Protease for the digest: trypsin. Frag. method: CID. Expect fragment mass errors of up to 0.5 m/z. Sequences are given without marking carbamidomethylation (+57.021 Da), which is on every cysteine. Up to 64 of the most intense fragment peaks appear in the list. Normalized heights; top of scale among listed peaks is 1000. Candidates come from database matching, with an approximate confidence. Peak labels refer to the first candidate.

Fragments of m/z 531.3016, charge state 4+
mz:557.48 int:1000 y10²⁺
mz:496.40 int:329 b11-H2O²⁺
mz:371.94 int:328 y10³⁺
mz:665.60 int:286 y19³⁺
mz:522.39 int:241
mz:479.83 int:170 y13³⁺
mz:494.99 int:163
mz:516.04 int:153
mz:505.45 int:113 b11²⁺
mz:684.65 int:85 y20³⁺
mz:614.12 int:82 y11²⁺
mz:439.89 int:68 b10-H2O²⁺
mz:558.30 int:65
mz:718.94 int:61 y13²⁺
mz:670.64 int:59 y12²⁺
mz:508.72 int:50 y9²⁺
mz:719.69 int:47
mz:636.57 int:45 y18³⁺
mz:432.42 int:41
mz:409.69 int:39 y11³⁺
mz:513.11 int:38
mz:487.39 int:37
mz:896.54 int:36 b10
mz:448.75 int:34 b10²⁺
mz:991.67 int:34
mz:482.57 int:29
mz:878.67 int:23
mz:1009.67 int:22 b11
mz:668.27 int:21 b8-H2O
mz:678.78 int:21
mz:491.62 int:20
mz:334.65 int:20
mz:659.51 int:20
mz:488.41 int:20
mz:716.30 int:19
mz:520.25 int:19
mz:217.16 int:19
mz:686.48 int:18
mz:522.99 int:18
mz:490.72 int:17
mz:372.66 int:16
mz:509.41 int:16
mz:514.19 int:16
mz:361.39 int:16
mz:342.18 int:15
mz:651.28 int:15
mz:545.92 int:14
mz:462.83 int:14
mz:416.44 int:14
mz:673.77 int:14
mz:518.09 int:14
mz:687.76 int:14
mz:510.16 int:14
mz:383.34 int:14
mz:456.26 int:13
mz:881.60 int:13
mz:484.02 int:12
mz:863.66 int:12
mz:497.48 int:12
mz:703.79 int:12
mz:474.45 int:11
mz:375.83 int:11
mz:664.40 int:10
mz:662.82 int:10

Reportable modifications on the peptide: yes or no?
No, none.

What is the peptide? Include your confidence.
AGSGSKPTPLLPGEAETILKR
Reliability: 99%
Could also be: -

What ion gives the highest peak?
m/z 557.48 = y10²⁺; the last 10 residues (PGEAETILKR), charge 2+.

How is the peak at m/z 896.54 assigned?
The identity of the m/z 896.54 peak is b10: the first 10 residues (AGSGSKPTPL), charge 1+.